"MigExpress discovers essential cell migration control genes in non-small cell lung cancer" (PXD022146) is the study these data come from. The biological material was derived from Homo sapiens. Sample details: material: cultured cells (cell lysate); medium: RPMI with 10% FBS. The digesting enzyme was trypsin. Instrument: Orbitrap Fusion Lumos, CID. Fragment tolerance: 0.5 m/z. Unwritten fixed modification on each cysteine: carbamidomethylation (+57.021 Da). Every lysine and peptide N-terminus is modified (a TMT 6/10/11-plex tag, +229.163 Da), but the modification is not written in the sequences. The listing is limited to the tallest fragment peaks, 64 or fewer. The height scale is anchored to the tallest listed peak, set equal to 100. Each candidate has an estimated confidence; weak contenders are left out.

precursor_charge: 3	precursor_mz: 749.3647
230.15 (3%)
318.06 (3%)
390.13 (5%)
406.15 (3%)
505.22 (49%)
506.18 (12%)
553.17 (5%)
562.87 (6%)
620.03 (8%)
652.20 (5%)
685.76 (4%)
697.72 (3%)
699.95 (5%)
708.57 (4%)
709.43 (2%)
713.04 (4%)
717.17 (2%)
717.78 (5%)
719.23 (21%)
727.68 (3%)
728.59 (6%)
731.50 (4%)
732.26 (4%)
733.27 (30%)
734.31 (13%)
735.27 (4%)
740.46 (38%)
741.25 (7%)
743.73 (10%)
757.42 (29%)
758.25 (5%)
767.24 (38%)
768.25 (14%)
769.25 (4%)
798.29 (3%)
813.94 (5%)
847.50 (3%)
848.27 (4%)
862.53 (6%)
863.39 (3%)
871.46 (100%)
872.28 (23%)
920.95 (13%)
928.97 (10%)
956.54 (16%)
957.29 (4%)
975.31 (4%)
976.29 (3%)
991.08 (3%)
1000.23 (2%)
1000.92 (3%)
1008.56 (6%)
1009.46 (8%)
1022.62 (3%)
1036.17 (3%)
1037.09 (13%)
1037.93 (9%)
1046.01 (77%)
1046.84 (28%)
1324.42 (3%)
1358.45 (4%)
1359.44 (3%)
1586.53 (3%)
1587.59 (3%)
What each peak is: [(318.06, "y2-NH3"), (390.13, "b1"), (406.15, "y3"), (505.22, "y4"), (506.18, "y4 isotope"), (553.17, "b2"), (562.87, "b5^2+"), (652.20, "b3"), (699.95, "b7^2+"), (733.27, "y6"), (734.31, "y6 isotope"), (740.46, "y10^2+"), (757.42, "b8^2+"), (767.24, "b4"), (768.25, "b4 isotope"), (798.29, "y11^2+"), (813.94, "b9^2+"), (847.50, "y12^2+"), (848.27, "y7"), (871.46, "b10^2+"), (920.95, "b11^2+"), (928.97, "y13^2+"), (956.54, "b12^2+")]
Peptide matches:
1. CYVDKNCDLDVACR (0.99)
Modified residues: only the fixed ones
Elemental formula: C87[13C]8H154N24[15N]2O30S3
Calculated monoisotopic mass: 2245.0695 Da
Precursor error: +1.2 ppm
Explained intensity: 56%
Bond coverage: 11 of 13
From protein: Aldehyde dehydrogenase, dimeric NADP-preferring (ALDH3A1, P30838)
Species: Homo sapiens
Peptide ends: one end was not made by the enzyme